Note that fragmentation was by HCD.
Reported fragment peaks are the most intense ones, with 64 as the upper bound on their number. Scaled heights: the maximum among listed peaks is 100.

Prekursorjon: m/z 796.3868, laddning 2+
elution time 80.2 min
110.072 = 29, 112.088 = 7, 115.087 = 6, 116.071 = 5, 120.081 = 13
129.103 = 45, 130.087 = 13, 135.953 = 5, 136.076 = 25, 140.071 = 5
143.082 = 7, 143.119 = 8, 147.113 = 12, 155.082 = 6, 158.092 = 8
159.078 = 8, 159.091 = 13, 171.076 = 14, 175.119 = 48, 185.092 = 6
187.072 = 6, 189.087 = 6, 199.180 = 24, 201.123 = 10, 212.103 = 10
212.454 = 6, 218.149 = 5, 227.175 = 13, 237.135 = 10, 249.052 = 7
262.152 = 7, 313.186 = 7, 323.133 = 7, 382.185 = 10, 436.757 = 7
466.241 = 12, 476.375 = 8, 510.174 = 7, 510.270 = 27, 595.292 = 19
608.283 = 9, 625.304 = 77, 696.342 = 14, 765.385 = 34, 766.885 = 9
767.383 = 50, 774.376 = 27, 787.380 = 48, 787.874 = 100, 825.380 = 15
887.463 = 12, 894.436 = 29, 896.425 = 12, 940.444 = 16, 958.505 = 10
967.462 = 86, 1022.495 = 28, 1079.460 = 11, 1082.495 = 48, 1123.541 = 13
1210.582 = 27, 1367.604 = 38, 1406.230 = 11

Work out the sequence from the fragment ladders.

Precursor m/z 796.3868 at 2+ works out to 1590.759 Da neutral mass.

y ladder from the C-terminus, baseline water + proton = 19.018:
y1 175.119: +156.101 = R
y2 262.152: +87.033 = S
y(n) 767.383: +505.231 = a gap of unknown composition
y(n) 967.462: +200.079 = maybe A + E; order not shown
y(n) 1210.582: +243.120 = maybe D + K, or G + W, or R + S; order not shown
Remainder from the last y ion to MH+: 381.18 = a gap of unknown composition

Here is the b series, read from the N-terminus and starting from a proton (1.007):
b(n) 382.185: +381.178 = a gap of unknown composition
b(n) 510.270: +128.085 = K
b(n) 625.304: +115.034 = D
b(n) 696.342: +71.038 = A
b(n) 825.380: +129.038 = E
b(n) 896.425: +71.045 = A
b(n) 1082.495: +186.070 = W

Given the precursor mass, the b ion at 1082.495 and the y ion at 262.152 break bonds that are 248.13 apart: maybe F + T; order not shown

Sequence with mass gaps: (381.178 Da)KDAEAW(248.13 Da)SR.

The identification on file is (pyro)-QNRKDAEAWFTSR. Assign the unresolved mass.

381.178 Da is (pyro)-QNR, whose residues add up to 381.176.
248.13 Da is FT, whose residues add up to 248.116.
Total: 1590.754 Da calculated, 1590.759 Da from the precursor.

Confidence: 0.99
Matched peaks: Imm-R-NH3 at 112.088; Imm-F at 120.081; y1-NH3+ at 158.092; int DA-CO at 159.078; Imm-W at 159.091; int TS-H2O at 171.076; y1+ at 175.119; int DA at 187.072; int TS at 189.087; y2+ at 262.152; b3+ at 382.185; b4+ at 510.270; b5-NH3+ at 608.283; b5+ at 625.304; b6+ at 696.342; y6+ at 767.383; p-H2O++ at 787.380; p-NH3++ at 787.874; b7+ at 825.380; b8+ at 896.425; y8+ at 967.462; b9+ at 1082.495; y10+ at 1210.582